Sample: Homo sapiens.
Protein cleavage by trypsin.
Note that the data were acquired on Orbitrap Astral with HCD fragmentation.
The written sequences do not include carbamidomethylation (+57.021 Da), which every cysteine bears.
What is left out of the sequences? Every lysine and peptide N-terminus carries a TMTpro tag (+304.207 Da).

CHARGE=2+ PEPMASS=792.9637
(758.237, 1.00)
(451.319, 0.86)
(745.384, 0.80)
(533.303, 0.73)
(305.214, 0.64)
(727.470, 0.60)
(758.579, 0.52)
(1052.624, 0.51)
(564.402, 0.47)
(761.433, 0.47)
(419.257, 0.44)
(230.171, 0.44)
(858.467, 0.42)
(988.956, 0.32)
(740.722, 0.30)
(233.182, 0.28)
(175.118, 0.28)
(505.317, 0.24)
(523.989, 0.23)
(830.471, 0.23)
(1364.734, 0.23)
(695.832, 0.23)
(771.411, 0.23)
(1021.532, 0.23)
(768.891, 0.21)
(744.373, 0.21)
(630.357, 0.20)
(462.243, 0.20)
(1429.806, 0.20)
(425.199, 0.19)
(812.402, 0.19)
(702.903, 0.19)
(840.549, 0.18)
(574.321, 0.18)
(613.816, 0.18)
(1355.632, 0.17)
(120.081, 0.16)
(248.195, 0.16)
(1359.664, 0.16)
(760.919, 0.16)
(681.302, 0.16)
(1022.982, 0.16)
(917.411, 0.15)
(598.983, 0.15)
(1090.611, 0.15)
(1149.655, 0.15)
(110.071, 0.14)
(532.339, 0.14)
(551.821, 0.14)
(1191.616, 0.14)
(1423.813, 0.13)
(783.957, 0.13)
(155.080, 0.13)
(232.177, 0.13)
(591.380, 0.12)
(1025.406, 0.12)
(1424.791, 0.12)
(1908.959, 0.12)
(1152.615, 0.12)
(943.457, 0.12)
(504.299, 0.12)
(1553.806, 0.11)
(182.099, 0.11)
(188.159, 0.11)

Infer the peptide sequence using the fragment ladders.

The precursor has m/z 792.9637 and charge 2+, which gives a neutral mass of 1583.913 Da.

Beginning at water plus a proton (19.018), read the y ions from the C-terminus:
y1 451.319: +432.301 = K(+304.21)
y2 564.402: +113.083 = L/I
y3 727.470: +163.068 = Y
y4 840.549: +113.079 = L/I
y6 1052.624: +212.075 = a gap that fits D + P (order open)
The last y ion falls 532.30 short of MH+, which corresponds to a gap that fits M + P, or N + N, after taking off the terminal +304.21 (order open)

b ions read from the N-terminal end; the starting point is a proton (1.007):
b1 419.257: +418.250 = N with the terminal +304.21
b2 533.303: +114.046 = N
b3 630.357: +97.054 = P
b4 745.384: +115.027 = D
b5 858.467: +113.083 = L/I
b6 1021.532: +163.065 = Y
How far from the last b ion to MH+ minus water? 545.38 = a gap that fits K(+304.21) + L/I (order open)

The peptide that matches is NNPDLYLK, with a calculated mass of 1583.917 Da. Caveat: nothing in these steps tells L from I.

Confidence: very strong
Interpreted peaks: 305.214 (tag ion) | 419.257 (b1) | 451.319 (y1) | 533.303 (b2) | 564.402 (y2) | 630.357 (b3) | 727.470 (y3) | 745.384 (b4) | 783.957 (precursor-H2O^2) | 830.471 (a5) | 840.549 (y4) | 858.467 (b5) | 1021.532 (b6) | 1052.624 (y6) | 1149.655 (y7-NH3)